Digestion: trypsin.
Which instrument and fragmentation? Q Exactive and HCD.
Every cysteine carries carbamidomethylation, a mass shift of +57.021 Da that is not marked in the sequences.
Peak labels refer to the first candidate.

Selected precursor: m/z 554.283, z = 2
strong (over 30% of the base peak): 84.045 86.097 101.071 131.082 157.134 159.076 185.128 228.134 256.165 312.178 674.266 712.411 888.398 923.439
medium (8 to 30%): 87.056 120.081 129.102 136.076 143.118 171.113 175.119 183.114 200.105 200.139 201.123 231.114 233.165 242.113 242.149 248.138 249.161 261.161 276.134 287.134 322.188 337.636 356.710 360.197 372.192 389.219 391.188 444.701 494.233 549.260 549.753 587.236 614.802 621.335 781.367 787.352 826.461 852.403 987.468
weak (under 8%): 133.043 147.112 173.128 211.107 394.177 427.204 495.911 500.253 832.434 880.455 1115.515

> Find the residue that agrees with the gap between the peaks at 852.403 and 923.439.
Between the peaks lies a gap of 71.036, matching alanine (A), for which the residue mass is 71.037.

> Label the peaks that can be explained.
* 175.119 = y1 +R
* 322.188 = y2 +F
* 621.335 = y5 +GLE
* 781.367 = y6 +C
* 391.188 = y6++
* 852.403 = y7 +A
* 923.439 = y8 +A
* 185.128 = b2 +AL
* 256.165 = b3 +A
* 157.134 = a2
* 84.045 = imm(E-H2O)
* 86.097 = imm(L/I)
* 120.081 = imm(F)
* 133.043 = imm(C(cam))

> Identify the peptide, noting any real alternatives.
ALAACGLEFR (0.99)

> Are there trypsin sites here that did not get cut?
None present.

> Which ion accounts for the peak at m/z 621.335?
m/z 621.335, ion y5, the last 5 residues (GLEFR), charge 1+.

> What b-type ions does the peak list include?
b2 and b3.